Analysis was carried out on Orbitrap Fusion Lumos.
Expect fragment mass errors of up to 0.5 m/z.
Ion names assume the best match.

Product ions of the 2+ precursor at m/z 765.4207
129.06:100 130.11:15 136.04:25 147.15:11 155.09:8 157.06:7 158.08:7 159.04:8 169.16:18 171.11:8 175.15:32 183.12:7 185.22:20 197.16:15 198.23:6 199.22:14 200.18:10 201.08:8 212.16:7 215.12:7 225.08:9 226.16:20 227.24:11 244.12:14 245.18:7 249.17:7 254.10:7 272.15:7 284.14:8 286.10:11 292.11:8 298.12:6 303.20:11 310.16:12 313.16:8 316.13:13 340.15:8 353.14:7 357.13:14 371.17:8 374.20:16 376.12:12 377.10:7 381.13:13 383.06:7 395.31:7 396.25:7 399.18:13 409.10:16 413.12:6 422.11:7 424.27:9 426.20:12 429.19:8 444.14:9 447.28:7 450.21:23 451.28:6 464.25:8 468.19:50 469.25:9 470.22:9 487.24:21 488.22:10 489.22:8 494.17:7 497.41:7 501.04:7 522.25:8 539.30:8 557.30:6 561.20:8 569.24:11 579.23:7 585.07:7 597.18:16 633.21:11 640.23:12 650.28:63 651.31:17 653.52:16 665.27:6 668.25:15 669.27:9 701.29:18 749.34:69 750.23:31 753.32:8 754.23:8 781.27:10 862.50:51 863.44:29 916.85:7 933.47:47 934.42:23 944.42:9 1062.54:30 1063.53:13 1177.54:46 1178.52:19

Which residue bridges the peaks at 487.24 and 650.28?
The gap equals 163.04 and corresponds to tyrosine (Y), which has a residue mass of 163.06.

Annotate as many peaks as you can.
y1 175.15
y2 303.20
y3 374.20
y4 487.24
y5 650.28
y6 749.34
y7 862.50
y8 933.47
y9 1062.54
y10 1177.54
y11++ 653.52
b2 225.08
b3 353.14
b4 468.19
b5 597.18
b6 668.25
b7 781.27
y1-H2O 157.06
y1-NH3 158.08
y2-NH3 286.10
y3-NH3 357.13
y4-NH3 470.22
b4-H2O 450.21
b5-H2O 579.23
a2 197.16
a5 569.24
a6 640.23
a7 753.32
imm. Y 136.04
y5 isotope 651.31
y6 isotope 750.23
y8 isotope 934.42
y9 isotope 1063.53
y10 isotope 1178.52

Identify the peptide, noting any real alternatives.
1) [-17.0265]-QLKDEAIVYLAQR, probability 0.99